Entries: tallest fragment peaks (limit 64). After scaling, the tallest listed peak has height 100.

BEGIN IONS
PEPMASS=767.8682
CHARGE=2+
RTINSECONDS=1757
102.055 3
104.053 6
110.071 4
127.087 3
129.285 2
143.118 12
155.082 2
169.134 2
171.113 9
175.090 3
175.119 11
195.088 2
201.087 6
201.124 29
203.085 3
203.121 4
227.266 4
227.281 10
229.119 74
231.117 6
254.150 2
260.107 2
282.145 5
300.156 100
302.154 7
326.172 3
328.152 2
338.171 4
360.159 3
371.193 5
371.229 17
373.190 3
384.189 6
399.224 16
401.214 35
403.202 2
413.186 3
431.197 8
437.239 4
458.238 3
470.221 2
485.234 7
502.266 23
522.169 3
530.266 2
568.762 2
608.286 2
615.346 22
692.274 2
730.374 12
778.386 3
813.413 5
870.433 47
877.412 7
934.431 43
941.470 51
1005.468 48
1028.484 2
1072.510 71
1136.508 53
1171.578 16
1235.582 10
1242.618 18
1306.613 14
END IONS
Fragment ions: 102.055 is imm. E, 104.053 is imm. M, 143.118 is int(AV-CO), 171.113 is int(AV), 175.090 is int(MA-CO), 175.119 is y1, 201.124 is a2, 203.085 is int(MA), 203.121 is int(VM-CO), 229.119 is b2, 231.117 is int(VM), 260.107 is int(MAG), 282.145 is b3-H2O, 300.156 is b3, 302.154 is int(AVM), 328.152 is int(TPE), 371.229 is a4, 373.190 is int(AVMA), 384.189 is y3-NH3, 399.224 is b4, 401.214 is y3, 485.234 is y4-NH3, 502.266 is y4, 530.266 is b5, 568.762 is y10++, 615.346 is y5, 730.374 is y6, 813.413 is y7-CH4SO, 870.433 is y8-CH4SO, 877.412 is y7, 934.431 is y8, 941.470 is y9-CH4SO, 1005.468 is y9, 1072.510 is y10-CH4SO, 1136.508 is y10, 1171.578 is y11-CH4SO, 1235.582 is y11, 1242.618 is y12-CH4SO, 1306.613 is y12
Peptide: IDAVMAGM[+15.9949]DITPER - moderate, 80% or VEAVMAGM[+15.9949]DITPER - very low, 10%
Observed mass: 1533.722 Da

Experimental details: Proteolytic enzyme: trypsin. The fragmentation method was HCD.